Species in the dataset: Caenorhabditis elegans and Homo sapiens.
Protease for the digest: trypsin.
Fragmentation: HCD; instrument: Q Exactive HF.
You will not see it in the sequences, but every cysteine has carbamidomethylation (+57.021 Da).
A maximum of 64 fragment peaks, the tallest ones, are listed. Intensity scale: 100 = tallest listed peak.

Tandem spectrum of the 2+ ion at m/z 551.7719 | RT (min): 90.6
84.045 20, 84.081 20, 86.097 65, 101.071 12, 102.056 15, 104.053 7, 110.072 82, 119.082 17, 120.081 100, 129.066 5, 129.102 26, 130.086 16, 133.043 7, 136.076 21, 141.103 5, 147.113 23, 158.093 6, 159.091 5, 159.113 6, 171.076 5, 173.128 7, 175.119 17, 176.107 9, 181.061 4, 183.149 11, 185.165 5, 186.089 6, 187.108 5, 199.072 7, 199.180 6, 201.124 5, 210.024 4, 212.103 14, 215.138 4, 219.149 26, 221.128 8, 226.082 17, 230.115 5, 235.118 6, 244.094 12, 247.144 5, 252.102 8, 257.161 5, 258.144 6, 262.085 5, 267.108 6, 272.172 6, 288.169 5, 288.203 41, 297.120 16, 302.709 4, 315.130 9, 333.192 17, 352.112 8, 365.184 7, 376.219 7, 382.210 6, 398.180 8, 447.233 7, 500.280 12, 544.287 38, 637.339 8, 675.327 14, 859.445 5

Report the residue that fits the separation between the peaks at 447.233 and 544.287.
A gap of 97.054 fits proline (P), residue mass 97.053.

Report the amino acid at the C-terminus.
Lysine, K.

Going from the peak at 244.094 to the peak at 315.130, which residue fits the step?
Difference 71.036, in line with alanine (A) (residue mass 71.037).

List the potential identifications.
ENALMPNWK (confidence 99%)

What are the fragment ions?
84.045: imm E-H2O
84.081: imm K-NH3
86.097: imm L/I
102.056: a1
104.053: imm M
129.102: y1-H2O
130.086: y1-NH3
147.113: y1
159.091: imm W
226.082: b2-H2O
244.094: b2
297.120: b3-H2O
315.130: b3
333.192: y2
398.180: internal-PNW
447.233: y3
544.287: y4
675.327: y5
859.445: y7

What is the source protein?
Fumarylacetoacetase (fah-1, Q94272, Caenorhabditis elegans), residues 146 to 154.

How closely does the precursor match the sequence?
Calculated m/z 551.7711 implies an error of +1.4 ppm.

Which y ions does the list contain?
y1, y2, y3, y4, y5 and y7.